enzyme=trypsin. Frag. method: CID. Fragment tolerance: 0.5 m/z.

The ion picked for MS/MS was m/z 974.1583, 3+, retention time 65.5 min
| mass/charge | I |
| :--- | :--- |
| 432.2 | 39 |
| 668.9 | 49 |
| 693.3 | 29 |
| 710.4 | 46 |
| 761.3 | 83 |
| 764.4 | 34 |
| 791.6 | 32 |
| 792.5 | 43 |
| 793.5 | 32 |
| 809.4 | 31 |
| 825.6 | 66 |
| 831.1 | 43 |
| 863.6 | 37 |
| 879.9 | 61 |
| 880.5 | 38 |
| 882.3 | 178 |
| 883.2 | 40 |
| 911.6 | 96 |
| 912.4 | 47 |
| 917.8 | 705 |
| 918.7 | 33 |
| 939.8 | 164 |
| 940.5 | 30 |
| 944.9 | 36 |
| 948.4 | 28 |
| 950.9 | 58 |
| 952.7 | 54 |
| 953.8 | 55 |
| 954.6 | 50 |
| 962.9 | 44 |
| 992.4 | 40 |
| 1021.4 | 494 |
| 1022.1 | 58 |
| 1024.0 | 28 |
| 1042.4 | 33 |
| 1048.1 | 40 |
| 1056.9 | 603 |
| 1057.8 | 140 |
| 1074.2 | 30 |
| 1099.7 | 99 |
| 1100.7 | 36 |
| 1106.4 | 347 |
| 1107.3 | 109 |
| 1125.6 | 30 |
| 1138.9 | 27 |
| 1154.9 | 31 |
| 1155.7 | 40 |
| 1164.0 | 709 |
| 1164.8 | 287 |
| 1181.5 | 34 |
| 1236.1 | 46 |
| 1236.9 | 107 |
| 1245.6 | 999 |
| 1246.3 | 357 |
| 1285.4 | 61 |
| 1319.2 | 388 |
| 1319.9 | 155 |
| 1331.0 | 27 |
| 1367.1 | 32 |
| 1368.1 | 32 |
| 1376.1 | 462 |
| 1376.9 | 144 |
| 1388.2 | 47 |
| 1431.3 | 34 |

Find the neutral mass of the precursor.
With 1.00728 as the proton mass, (m/z − 1.00728) × 3 = 2919.453 Da.

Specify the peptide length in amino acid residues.
Number of residues: 25.

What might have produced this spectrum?
AVNFYDVAYDLENALRGSEEFTRLK
Probability: 0.99

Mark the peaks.
m/z 432.2: b4
m/z 693.3: b6-NH3
m/z 710.4: b6
m/z 761.3: y13++
m/z 809.4: b7
m/z 825.6: y14++
m/z 880.5: b8
m/z 882.3: y15++
m/z 911.6: y23-H2O+++
m/z 917.8: y23+++
m/z 939.8: y16++
m/z 1021.4: y17++
m/z 1056.9: y18++
m/z 1106.4: y19++
m/z 1164.0: y20++
m/z 1236.9: y21-NH3++
m/z 1245.6: y21++
m/z 1376.1: y23++